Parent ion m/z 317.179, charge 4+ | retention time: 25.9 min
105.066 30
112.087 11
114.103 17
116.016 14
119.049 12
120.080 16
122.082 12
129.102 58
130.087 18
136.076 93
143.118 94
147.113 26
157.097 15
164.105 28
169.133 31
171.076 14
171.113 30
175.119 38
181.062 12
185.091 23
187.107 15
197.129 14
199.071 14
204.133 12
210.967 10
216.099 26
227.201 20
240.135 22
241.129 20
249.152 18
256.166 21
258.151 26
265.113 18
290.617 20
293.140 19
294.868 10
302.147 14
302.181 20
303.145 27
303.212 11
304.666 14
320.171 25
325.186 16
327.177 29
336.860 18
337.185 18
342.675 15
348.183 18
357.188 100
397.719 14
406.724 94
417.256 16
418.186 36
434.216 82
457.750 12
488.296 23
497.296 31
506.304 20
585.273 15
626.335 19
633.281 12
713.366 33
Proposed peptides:
- GISPVVSEH(cam)RK (90%)
Chemical formula: C54H92N18O17 | Calculated monoisotopic mass: 1264.6888 Da | Share of listed intensity explained: 40% | Protein's organism: Homo sapiens | Stretches of unproven order: G1-I2, P4-V5
Fragment ions: R-NH3 immonium 112.087, y1-H2O 129.102, y1-NH3 130.087, a2 143.118, y1 147.113, b2 171.113, b3-H2O 240.135, y3^2 249.152, y2 303.212, y4-H2O^2 304.666, y8^3 336.860, b4-H2O 337.185, y5-H2O^2 348.183, y5^2 357.188, y6-H2O^2 397.719, y6^2 406.724, y3 497.296, y4 626.335, y5 713.366

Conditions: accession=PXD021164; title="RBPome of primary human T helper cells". Sampled organism(s): Homo sapiens. The study maps RNA-binding proteins (the RBPome) of primary T helper cells by UV crosslinking followed by oligo-dT RNA interactome capture and orthogonal organic phase separation. This human RNA interactome capture subset compares UV-crosslinked with non-crosslinked CD4+ T cell blasts cultured under TH0 conditions from separate donors, plus one induced regulatory T cell sample. Recorded for this sample: material: CD4+ T helper cells (TH0 culture); treatment: UV crosslinking; extract: oligo-dT RNA interactome capture eluate, RNase treated. Digestion was done with trypsin. Fragmentation: HCD; instrument: Q Exactive HF.